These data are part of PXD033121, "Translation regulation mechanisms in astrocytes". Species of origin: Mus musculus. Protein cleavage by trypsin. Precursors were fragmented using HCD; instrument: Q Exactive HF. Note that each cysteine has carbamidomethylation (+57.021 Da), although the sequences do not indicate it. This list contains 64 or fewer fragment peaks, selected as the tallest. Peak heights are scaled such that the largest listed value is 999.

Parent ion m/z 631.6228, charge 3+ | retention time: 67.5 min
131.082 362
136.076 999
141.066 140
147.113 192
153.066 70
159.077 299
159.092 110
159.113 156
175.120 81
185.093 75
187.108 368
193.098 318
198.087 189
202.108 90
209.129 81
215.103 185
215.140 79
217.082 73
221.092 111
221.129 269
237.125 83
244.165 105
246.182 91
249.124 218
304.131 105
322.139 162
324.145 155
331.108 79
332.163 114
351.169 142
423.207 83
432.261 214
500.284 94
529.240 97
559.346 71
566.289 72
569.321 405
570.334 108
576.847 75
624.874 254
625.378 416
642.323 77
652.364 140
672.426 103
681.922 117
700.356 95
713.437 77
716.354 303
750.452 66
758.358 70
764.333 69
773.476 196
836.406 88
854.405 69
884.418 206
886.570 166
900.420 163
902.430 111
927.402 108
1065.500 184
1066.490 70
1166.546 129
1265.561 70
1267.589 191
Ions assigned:
  147.113 y1
  246.182 y2
  432.261 y3
  569.321 y4
  700.356 y5
  159.077 b2
  141.066 b2-H2O
  198.087 b3-H2O
  131.082 a2
  304.131 internal GYT-H2O
  322.139 internal GYT
  136.076 Imm-Y
  159.092 Imm-W
Peptide matches:
- ASGYTFTDYWMHWVK selected as M+1: 55%
- ASGYSFTNYWM[+15.9949]HWVK: 30%